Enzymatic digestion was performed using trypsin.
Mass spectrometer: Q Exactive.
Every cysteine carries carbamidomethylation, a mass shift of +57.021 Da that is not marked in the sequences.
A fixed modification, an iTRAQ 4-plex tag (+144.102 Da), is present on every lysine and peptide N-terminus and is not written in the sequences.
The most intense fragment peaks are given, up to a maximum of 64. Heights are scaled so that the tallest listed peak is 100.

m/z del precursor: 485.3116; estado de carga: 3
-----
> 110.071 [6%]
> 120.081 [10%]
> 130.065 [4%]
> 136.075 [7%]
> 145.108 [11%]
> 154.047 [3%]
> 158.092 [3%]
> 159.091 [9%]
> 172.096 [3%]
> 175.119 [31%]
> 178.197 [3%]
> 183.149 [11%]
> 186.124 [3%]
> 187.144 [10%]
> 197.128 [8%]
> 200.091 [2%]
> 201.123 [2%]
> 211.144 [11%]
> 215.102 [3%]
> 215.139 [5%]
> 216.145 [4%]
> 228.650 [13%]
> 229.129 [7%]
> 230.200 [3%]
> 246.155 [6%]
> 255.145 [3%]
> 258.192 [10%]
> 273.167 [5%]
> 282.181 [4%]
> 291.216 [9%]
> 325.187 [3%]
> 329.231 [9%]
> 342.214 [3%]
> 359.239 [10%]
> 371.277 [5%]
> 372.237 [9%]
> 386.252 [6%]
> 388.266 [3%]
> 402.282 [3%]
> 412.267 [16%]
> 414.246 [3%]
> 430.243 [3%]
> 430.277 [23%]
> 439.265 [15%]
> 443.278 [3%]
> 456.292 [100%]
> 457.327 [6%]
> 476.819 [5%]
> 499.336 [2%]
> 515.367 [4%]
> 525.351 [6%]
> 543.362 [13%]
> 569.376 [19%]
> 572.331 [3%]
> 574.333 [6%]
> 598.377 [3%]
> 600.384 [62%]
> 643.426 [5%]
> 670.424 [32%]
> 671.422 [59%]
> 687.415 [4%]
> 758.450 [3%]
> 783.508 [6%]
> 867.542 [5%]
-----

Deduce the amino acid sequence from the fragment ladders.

Precursor: m/z 485.3116; charge: 3+; neutral mass: 1452.913 Da.

Take water plus a proton (19.018) as the start and read the y series from the C-terminus:
y1 175.119: +156.101 = R
y2 246.155: +71.036 = A
y3 359.239: +113.084 = L/I
y4 456.292: +97.053 = P
y5 569.376: +113.084 = L/I
y6 670.424: +101.048 = T
y7 783.508: +113.084 = L/I
MH+ minus the last y ion: 670.41 = a stretch that the mass alone does not identify

In the b series, reading runs from the N-terminus and begins at a proton (1.007):
b1 216.145: +215.138 = A with the terminal +144.10
b2 329.231: +113.086 = L/I
b3 430.277: +101.046 = T
b4 543.362: +113.085 = L/I
b5 600.384: +57.022 = G
b6 671.422: +71.038 = A

The match is ALTLGALTLPLAR (calculated mass 1452.915 Da). The ladders do not distinguish L from I.

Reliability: 0.99
Identified fragments: 145.108 = tag ion; 158.092 = y1-NH3; 175.119 = y1; 183.149 = int LP-CO; 187.144 = int LT-CO; 197.128 = int LT-H2O; 211.144 = int LP; 215.139 = int LT; 216.145 = b1; 228.650 = y4²⁺; 229.129 = y2-NH3; 246.155 = y2; 282.181 = int PLA; 329.231 = b2; 342.214 = y3-NH3; 359.239 = y3; 402.282 = a3; 412.267 = b3-H2O; 430.277 = b3; 439.265 = y4-NH3; 456.292 = y4; 515.367 = a4; 525.351 = b4-H2O; 543.362 = b4; 569.376 = y5; 600.384 = b5; 643.426 = a6; 670.424 = y6; 671.422 = b6; 783.508 = y7; 867.542 = b8-H2O